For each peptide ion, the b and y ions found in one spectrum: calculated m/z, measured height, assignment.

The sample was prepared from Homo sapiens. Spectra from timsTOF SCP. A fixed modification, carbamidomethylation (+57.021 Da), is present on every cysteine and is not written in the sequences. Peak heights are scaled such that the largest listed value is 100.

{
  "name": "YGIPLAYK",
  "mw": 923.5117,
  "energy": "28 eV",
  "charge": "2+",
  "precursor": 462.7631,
  "mz": [310.176,381.213,494.297,591.350,704.434,761.456],
  "intensity": [88,100,94,87,12,91],
  "annotation": ["y2","y3","y4","y5","y6","y7"]
}

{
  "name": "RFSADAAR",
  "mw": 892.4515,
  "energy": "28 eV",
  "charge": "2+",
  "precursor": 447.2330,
  "mz": [317.193,462.246,577.273,648.310,719.347,737.358],
  "intensity": [100,63,95,47,62,22],
  "annotation": ["y3","b4","b5","b6","b7","y7"]
}

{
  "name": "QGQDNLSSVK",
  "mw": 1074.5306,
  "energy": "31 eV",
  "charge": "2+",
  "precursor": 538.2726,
  "mz": [246.181,314.146,333.213,420.245,533.329,647.372,762.399,890.458,929.432,947.479],
  "intensity": [33,24,35,100,24,31,73,35,3,48],
  "annotation": ["y2","b3","y3","y4","y5","y6","y7","y8","b9","y9"]
}

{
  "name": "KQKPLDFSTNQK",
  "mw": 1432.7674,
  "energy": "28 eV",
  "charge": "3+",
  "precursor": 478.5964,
  "mz": [275.171,362.685,385.256,389.214,482.309,490.262,525.267,577.294,580.309,595.393,644.338,710.420,724.362,839.389,1049.526,1159.611],
  "intensity": [71,77,68,38,29,54,42,100,19,32,48,54,36,42,42,45],
  "annotation": ["y2","y6^2+","b3","y3","b4","y4","y9^2+","y5","b10^2+","b5","b11^2+","b6","y6","y7","y9","b10"]
}

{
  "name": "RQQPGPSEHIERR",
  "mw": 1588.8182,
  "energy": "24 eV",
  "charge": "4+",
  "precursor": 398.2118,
  "mz": [285.167,287.177,331.220,355.706,413.226,420.228,460.263,463.744,512.270,540.781,567.300,573.347,589.307,710.406,717.366,839.448,880.427,926.480],
  "intensity": [24,28,20,49,100,24,18,67,94,60,22,21,23,9,10,13,17,10],
  "annotation": ["b2","y4^2+","y2","y5^2+","b3","y6^2+","y3","y7^2+","y8^2+","y9^2+","b5","y4","y10^2+","y5","y12^2+","y6","b8","y7"]
}

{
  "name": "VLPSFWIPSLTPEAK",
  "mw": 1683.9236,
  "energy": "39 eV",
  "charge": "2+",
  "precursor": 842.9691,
  "mz": [310.213,347.193,397.245,444.245,544.313,545.293,658.377,730.392,745.409,842.462,843.476,955.546,1141.625,1241.693],
  "intensity": [25,19,23,60,38,40,21,73,21,100,56,40,7,4],
  "annotation": ["b3","y3","b4","y4","b5","y5","y6","b6","y7","y8","b7","y9","y10","b11"]
}

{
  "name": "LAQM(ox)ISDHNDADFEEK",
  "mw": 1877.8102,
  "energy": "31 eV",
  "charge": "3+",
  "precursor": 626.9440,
  "mz": [276.155,313.187,334.150,405.198,460.222,513.737,552.266,552.733,571.251,573.307,610.247,653.763,664.283,667.293,710.305,738.330,783.822,802.338,847.852,853.357,883.370,912.424,967.400,1104.459,1306.518],
  "intensity": [37,43,84,25,48,11,72,33,50,35,72,100,76,43,70,32,70,18,47,51,72,18,24,29,31],
  "annotation": ["y2","b3","y5^2+","y3","b4","b9^2+","y4","y9^2+","b10^2+","b5","y10^2+","y11^2+","b12^2+","y5","y12^2+","y6","y13^2+","b14^2+","y14^2+","y7","y15^2+","b8","y8","y9","y11"]
}

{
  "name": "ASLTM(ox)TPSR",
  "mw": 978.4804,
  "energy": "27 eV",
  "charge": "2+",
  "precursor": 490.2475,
  "mz": [272.160,373.208,607.287,708.334,908.451],
  "intensity": [43,27,57,100,34],
  "annotation": ["b3","b4","y5","y6","y8"]
}